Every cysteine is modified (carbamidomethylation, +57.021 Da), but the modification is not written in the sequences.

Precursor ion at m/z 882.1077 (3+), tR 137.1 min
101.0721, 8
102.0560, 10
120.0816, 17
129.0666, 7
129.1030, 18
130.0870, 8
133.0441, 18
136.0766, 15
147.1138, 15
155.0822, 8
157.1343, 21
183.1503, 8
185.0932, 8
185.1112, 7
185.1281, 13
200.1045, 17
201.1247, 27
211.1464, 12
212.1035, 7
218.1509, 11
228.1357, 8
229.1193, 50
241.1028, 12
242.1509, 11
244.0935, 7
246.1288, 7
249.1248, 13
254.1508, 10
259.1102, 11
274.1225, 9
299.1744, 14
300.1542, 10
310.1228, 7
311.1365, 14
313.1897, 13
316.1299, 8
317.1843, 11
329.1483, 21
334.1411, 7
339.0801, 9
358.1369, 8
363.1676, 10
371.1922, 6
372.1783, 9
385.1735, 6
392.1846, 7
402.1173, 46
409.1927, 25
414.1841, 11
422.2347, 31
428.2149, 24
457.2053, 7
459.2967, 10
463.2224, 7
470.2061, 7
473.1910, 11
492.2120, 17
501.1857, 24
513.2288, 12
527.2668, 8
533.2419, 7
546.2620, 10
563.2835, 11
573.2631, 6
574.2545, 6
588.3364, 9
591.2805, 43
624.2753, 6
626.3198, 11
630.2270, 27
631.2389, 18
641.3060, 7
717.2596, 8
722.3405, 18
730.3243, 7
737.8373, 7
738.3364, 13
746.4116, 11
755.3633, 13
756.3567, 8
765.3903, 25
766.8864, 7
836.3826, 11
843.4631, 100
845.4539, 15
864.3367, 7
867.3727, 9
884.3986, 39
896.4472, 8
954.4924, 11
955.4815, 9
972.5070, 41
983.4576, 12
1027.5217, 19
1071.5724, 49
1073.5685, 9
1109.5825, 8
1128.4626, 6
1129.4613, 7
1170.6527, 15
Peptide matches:
1. VQ[Deamidated]AQYPGVCINNEVVEPSAEQIAK | fair
2. VQAQ[Deamidated]YPGVCINNEVVEPSAEQIAK | speculative
The doubt is over which residue is modified.
Protein match: Histamine N-methyltransferase (HNMT, P50135)
Taxon: Homo sapiens
Observed mass: 2643.301 Da
Peak annotations under the best match:
immonium Q	101.0721
immonium E	102.0560
y(1)-H2O	129.1030
y(1)-NH3	130.0870
immonium C(cam)	133.0441
immonium Y	136.0766
y(1)	147.1138
a(2)	201.1247
y(2)	218.1509
b(2)	229.1193
int PGV	254.1508
b(3)	300.1542
int QIA	313.1897
int Q[Deamidated]AQ	329.1483
int NNE	358.1369
int AQY	363.1676
int EQI	371.1922
int EPSA	385.1735
int PGVC	414.1841
y(8) 2+	422.2347
b(4)	428.2149
int NNEV	457.2053
y(4)	459.2967
int Q[Deamidated]AQY	492.2120
int PGVCI	527.2668
a(5)	563.2835
b(5)-H2O	573.2631
b(5)-NH3	574.2545
y(5)	588.3364
b(5)	591.2805
int PSAEQI	626.3198
y(7)	746.4116
y(8)	843.4631
y(9)-H2O	954.4924
y(9)-NH3	955.4815
y(9)	972.5070
y(19) 2+	1027.5217
y(10)	1071.5724
y(11)	1170.6527

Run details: Material from Homo sapiens was analysed. Recorded for this sample: method: Q Exactive, LC-MS/MS. The peptides result from digestion with trypsin. Note that fragmentation was by HCD.